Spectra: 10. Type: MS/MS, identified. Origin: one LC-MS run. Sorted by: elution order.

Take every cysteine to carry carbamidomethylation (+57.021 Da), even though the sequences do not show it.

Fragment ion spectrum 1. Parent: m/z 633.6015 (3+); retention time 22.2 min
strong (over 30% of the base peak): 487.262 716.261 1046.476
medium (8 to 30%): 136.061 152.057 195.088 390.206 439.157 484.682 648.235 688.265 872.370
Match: HGEDGGYHDDETVPAGSR
Conf.: probable, 90%
Close rivals: none
PTMs: none
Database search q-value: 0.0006
Precursor neutral mass: 1897.783 Da
Fragment matches: [(195.088, "b(2)"), (390.206, "y(4)"), (439.157, "b(4)"), (484.682, "b(9)^2"), (487.262, "y(5)"), (648.235, "b(12)-H2O^2"), (688.265, "a(7)"), (716.261, "b(7)"), (872.370, "y(17)-H2O^2"), (1046.476, "y(10)")]

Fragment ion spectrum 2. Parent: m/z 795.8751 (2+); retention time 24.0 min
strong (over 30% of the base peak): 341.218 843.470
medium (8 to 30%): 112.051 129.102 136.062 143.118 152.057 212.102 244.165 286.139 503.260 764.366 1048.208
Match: AVDEM(+15.99)ADPNYKPPK
Conf.: probable, 90%
Close rivals: none
PTMs: oxidation on M5
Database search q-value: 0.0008
Precursor neutral mass: 1589.736 Da
Fragment matches: [(129.102, "y(1)-H2O"), (143.118, "a(2)"), (212.102, "PN internal"), (244.165, "y(2)"), (286.139, "b(3)"), (341.218, "y(3)"), (503.260, "PNYK internal"), (843.470, "y(7)")]

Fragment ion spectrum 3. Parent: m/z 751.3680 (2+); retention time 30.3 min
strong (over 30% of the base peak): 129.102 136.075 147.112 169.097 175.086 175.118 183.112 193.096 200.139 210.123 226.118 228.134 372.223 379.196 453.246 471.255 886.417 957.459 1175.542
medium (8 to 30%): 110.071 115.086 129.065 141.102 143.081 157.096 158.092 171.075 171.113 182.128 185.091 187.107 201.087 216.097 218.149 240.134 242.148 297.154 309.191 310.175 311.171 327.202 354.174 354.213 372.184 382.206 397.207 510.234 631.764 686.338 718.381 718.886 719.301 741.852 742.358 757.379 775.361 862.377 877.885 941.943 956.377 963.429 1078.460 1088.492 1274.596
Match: QVVSMAEAGGAEPQK
Conf.: confident, 99%
Close rivals: none
PTMs: none
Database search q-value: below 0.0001
Precursor neutral mass: 1500.721 Da
Fragment matches: [(129.102, "y(1)-H2O"), (147.112, "y(1)"), (200.139, "a(2)"), (210.123, "b(2)-H2O"), (228.134, "b(2)"), (309.191, "b(3)-H2O"), (310.175, "b(3)-NH3"), (327.202, "b(3)"), (354.213, "y(3)-H2O"), (372.223, "y(3)"), (379.196, "y(8)^2"), (397.207, "b(4)-NH3"), (686.338, "y(7)"), (742.358, "precursor-H2O^2"), (757.379, "y(8)"), (886.417, "y(9)"), (957.459, "y(10)"), (1088.492, "y(11)"), (1175.542, "y(12)"), (1274.596, "y(13)")]

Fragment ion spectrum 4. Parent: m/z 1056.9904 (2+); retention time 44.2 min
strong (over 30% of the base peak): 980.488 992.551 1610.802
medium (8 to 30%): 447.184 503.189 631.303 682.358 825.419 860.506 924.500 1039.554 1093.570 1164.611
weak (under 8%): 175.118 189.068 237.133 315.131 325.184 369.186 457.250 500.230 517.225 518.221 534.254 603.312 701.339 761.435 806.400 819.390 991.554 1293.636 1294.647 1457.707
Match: GMENAPGYEALPSNPQGPQR
Conf.: probable, 90%
Close rivals: none
PTMs: none
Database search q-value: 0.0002
Precursor neutral mass: 2111.966 Da
Fragment matches: [(175.118, "y(1)"), (189.068, "b(2)"), (315.131, "ENA internal"), (447.184, "PGYE internal"), (457.250, "y(4)"), (503.189, "b(5)"), (518.221, "PGYEA internal"), (631.303, "PGYEAL internal"), (682.358, "y(6)"), (980.488, "y(9)"), (1093.570, "y(10)"), (1164.611, "y(11)"), (1293.636, "y(12)"), (1294.647, "y(12) iso1"), (1610.802, "y(15)")]

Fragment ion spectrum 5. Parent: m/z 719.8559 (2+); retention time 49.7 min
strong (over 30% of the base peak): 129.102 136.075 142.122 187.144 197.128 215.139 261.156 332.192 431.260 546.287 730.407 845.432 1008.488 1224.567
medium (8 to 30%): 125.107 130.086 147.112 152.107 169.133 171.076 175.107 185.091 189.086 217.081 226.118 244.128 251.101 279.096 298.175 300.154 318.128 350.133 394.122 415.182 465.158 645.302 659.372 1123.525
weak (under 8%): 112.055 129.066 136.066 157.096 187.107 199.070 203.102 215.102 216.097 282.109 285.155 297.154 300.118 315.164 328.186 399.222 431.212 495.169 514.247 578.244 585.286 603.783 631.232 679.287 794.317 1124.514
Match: LTTDYDALDVANK
Conf.: confident, 99%
Close rivals: none
PTMs: none
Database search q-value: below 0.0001
Precursor neutral mass: 1437.697 Da
Fragment matches: [(129.102, "y(1)-H2O"), (130.086, "y(1)-NH3"), (136.075, "imm Y"), (147.112, "y(1)"), (175.107, "TT-CO internal"), (185.091, "TT-H2O internal"), (187.107, "DV-CO internal"), (187.144, "a(2)"), (189.086, "TD-CO internal"), (197.128, "b(2)-H2O"), (199.070, "TD-H2O internal"), (203.102, "TT internal"), (215.102, "DV internal"), (215.139, "b(2)"), (217.081, "TD internal"), (244.128, "y(2)-NH3"), (251.101, "DY-CO internal"), (261.156, "y(2)"), (279.096, "DY internal"), (285.155, "VAN internal"), (298.175, "b(3)-H2O"), (300.118, "TTD-H2O internal"), (300.154, "DAL internal"), (315.164, "y(3)-NH3"), (318.128, "TTD internal"), (328.186, "LDV internal"), (332.192, "y(3)"), (350.133, "YDA internal"), (394.122, "DYD internal"), (399.222, "ALDV internal"), (415.182, "DALD internal"), (431.212, "b(4)"), (431.260, "y(4)"), (465.158, "DYDA internal"), (495.169, "TDYD internal"), (546.287, "y(5)"), (603.783, "y(11)-H2O^2"), (659.372, "y(6)"), (730.407, "y(7)"), (845.432, "y(8)"), (1008.488, "y(9)"), (1123.525, "y(10)"), (1224.567, "y(11)")]

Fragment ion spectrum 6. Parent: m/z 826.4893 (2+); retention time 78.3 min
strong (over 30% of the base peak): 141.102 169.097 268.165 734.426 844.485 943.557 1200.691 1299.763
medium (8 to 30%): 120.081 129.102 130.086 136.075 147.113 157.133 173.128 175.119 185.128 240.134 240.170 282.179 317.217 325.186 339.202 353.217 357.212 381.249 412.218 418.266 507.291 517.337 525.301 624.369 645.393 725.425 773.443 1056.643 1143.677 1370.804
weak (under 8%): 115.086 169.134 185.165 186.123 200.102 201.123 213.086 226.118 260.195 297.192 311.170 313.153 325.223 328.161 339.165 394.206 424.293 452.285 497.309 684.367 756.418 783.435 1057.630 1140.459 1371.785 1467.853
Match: LAPAVGSLVAQQVTGLK
Conf.: confident, 99%
Close rivals: none
PTMs: none
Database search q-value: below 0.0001
Precursor neutral mass: 1650.964 Da
Fragment matches: [(129.102, "y(1)-H2O"), (130.086, "y(1)-NH3"), (141.102, "AP-CO internal"), (147.113, "y(1)"), (157.133, "a(2)"), (169.097, "AP internal"), (173.128, "SL-CO internal"), (185.128, "b(2)"), (200.102, "AQ internal"), (201.123, "SL internal"), (240.134, "APA internal"), (260.195, "y(2)"), (268.165, "PAV internal"), (282.179, "b(3)"), (317.217, "y(3)"), (325.186, "PAVG internal"), (325.223, "a(4)"), (328.161, "AQQ internal"), (339.202, "APAV internal"), (353.217, "b(4)"), (357.212, "VGSL internal"), (412.218, "PAVGS internal"), (418.266, "y(4)"), (424.293, "a(5)"), (452.285, "b(5)"), (517.337, "y(5)"), (525.301, "PAVGSL internal"), (645.393, "y(6)"), (725.425, "y(15)-H2O^2"), (734.426, "y(15)^2"), (756.418, "y(7)-NH3"), (773.443, "y(7)"), (844.485, "y(8)"), (943.557, "y(9)"), (1056.643, "y(10)"), (1143.677, "y(11)"), (1200.691, "y(12)"), (1299.763, "y(13)"), (1370.804, "y(14)"), (1467.853, "y(15)")]

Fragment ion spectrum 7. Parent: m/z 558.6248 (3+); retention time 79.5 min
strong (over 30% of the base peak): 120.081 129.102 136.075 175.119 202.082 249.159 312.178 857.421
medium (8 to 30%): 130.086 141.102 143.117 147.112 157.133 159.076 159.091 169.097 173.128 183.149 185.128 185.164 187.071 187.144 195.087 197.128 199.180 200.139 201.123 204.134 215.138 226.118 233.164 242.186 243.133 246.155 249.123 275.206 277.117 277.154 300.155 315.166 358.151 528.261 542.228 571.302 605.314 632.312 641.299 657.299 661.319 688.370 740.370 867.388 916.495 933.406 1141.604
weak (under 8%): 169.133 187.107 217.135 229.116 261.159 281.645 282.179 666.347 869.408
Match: DALFELKPQWAEAR
Conf.: probable, 90%
Close rivals: none
PTMs: none
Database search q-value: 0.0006
Precursor neutral mass: 1672.853 Da
Fragment matches: [(120.081, "imm F"), (159.076, "a(2)"), (159.091, "imm W"), (175.119, "y(1)"), (187.071, "b(2)"), (246.155, "y(2)"), (300.155, "b(3)"), (632.312, "y(5)"), (857.421, "y(7)")]

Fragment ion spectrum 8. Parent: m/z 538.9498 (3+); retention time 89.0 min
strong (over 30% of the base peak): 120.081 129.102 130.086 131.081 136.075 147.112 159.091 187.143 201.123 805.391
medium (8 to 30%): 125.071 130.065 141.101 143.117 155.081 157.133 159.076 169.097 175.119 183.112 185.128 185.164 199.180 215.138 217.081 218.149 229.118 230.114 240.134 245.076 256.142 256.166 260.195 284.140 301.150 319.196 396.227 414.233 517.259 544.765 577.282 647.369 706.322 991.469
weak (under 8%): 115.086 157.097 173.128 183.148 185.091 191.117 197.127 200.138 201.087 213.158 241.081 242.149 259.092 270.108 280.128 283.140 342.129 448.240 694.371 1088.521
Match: SAAALLPWVEEETAK
Conf.: confident, 99%
Close rivals: none
PTMs: none
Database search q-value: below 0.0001
Precursor neutral mass: 1613.828 Da
Fragment matches: [(129.102, "y(1)-H2O"), (130.086, "y(1)-NH3"), (131.081, "a(2)"), (147.112, "y(1)"), (157.133, "AL-CO internal"), (159.076, "b(2)"), (159.091, "imm W"), (185.128, "AL internal"), (200.138, "y(2)-H2O"), (201.123, "y(2)-NH3"), (218.149, "y(2)"), (229.118, "VE internal"), (230.114, "b(3)"), (241.081, "EE-H2O internal"), (256.142, "PW-CO internal"), (256.166, "AAL internal"), (259.092, "EE internal"), (283.140, "b(4)-H2O"), (284.140, "PW internal"), (301.150, "b(4)"), (319.196, "y(3)"), (396.227, "b(5)-H2O"), (414.233, "b(5)"), (448.240, "y(4)"), (544.765, "y(9)^2"), (577.282, "y(5)"), (706.322, "y(6)"), (805.391, "y(7)"), (991.469, "y(8)"), (1088.521, "y(9)")]

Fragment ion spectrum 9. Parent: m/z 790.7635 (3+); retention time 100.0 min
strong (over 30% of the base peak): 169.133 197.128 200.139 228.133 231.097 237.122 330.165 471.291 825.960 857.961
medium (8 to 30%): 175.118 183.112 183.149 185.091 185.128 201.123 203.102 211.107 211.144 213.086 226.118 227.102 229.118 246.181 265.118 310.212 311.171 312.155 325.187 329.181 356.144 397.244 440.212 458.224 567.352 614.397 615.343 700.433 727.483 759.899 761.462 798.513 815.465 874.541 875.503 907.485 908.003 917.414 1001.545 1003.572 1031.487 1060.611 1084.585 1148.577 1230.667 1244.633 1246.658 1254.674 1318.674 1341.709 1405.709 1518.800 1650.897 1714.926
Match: NLTEVVPVLSGLM(+15.99)WDTKPQVK
Conf.: confident, 99%
Close rivals: none
PTMs: oxidation on M13
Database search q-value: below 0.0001
Precursor neutral mass: 2369.269 Da
Fragment matches: [(169.133, "VP-CO internal"), (183.112, "LS-H2O internal"), (197.128, "VP internal"), (200.139, "a(2)"), (201.123, "LS internal"), (203.102, "TE-CO internal"), (211.107, "b(2)-NH3"), (213.086, "TE-H2O internal"), (226.118, "PQ internal"), (228.133, "b(2)"), (229.118, "EV internal"), (231.097, "TE internal"), (246.181, "y(2)"), (310.212, "PVL internal"), (311.171, "b(3)-H2O"), (312.155, "b(3)-NH3"), (325.187, "PQV internal"), (329.181, "b(3)"), (330.165, "TEV internal"), (397.244, "PVLS internal"), (440.212, "b(4)-H2O"), (458.224, "b(4)"), (471.291, "y(4)"), (567.352, "PVLSGL internal"), (700.433, "y(6)"), (759.899, "y(13)^2"), (815.465, "y(7)"), (825.960, "y(15)-CH4SO^2"), (857.961, "y(15)^2"), (907.485, "y(16)^2"), (1001.545, "y(8)"), (1148.577, "y(9)"), (1244.633, "y(10)-NH3"), (1254.674, "y(11)-CH4SO"), (1318.674, "y(11)"), (1341.709, "y(12)-CH4SO"), (1405.709, "y(12)"), (1518.800, "y(13)"), (1714.926, "y(15)")]

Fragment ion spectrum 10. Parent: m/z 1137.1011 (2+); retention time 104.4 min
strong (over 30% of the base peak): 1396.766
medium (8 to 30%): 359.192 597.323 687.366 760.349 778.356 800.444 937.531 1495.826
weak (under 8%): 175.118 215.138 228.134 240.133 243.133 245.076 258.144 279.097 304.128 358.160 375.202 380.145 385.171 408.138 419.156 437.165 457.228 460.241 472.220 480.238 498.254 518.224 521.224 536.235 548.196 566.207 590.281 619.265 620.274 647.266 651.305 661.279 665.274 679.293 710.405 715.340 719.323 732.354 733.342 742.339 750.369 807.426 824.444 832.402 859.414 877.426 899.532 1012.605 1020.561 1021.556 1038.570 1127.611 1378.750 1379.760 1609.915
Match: VGTYDELVPTADLVLNLTPDK
Conf.: confident, 99%
Close rivals: none
PTMs: none
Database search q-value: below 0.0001
Precursor neutral mass: 2272.188 Da
Fragment matches: [(215.138, "LT internal"), (228.134, "LN internal"), (240.133, "b(3)-H2O"), (243.133, "EL internal"), (245.076, "DE internal"), (258.144, "b(3)"), (279.097, "YD internal"), (358.160, "DEL internal"), (359.192, "y(3)"), (380.145, "TYD internal"), (385.171, "PTAD internal"), (408.138, "YDE internal"), (437.165, "GTYD internal"), (457.228, "DELV internal"), (460.241, "y(4)"), (498.254, "PTADL internal"), (518.224, "b(5)-H2O"), (521.224, "YDEL internal"), (536.235, "b(5)"), (597.323, "PTADLV internal"), (647.266, "b(6)-H2O"), (665.274, "b(6)"), (687.366, "y(6)"), (750.369, "a(7)"), (760.349, "b(7)-H2O"), (778.356, "b(7)"), (800.444, "y(7)"), (859.414, "b(8)-H2O"), (877.426, "b(8)"), (899.532, "y(8)"), (1012.605, "y(9)"), (1127.611, "y(10)"), (1378.750, "y(13)-H2O"), (1379.760, "y(13)-NH3"), (1396.766, "y(13)"), (1495.826, "y(14)")]

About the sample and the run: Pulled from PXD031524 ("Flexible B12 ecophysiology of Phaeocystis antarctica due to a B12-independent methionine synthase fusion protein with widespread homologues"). The sample material stems from Phaeocystis antarctica. The study examines how the Antarctic haptophyte Phaeocystis antarctica responds to a matrix of iron and vitamin B12 conditions, testing whether it requires B12. Cultures were analysed by label-free shotgun proteomics with proteogenomics, which detected a B12-independent methionine synthase fusion protein (MetE-fusion). The protein sample was treated with trypsin for digestion. The mass spectrometer was Q Exactive.